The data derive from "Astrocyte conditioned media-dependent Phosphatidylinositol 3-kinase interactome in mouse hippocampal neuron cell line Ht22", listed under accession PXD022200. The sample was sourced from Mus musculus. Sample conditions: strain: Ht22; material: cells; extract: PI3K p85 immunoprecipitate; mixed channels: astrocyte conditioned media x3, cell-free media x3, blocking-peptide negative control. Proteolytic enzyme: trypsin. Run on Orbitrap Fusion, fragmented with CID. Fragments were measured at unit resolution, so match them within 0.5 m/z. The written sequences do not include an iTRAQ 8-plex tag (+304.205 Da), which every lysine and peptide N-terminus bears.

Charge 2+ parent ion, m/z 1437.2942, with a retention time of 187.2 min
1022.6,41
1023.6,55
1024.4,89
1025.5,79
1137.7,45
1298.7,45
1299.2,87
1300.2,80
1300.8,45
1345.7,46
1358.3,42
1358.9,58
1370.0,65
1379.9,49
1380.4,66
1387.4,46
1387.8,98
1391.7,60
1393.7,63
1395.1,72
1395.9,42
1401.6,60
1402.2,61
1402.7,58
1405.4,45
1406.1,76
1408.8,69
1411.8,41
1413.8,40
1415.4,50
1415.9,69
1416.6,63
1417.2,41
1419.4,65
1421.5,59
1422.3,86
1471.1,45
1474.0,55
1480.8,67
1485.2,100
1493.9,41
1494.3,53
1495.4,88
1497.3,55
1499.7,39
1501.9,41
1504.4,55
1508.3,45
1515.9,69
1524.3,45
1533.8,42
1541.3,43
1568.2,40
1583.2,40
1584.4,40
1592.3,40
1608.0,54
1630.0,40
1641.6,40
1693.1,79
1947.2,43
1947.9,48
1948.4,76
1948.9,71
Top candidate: no confident match
Observed mass: 2872.574 Da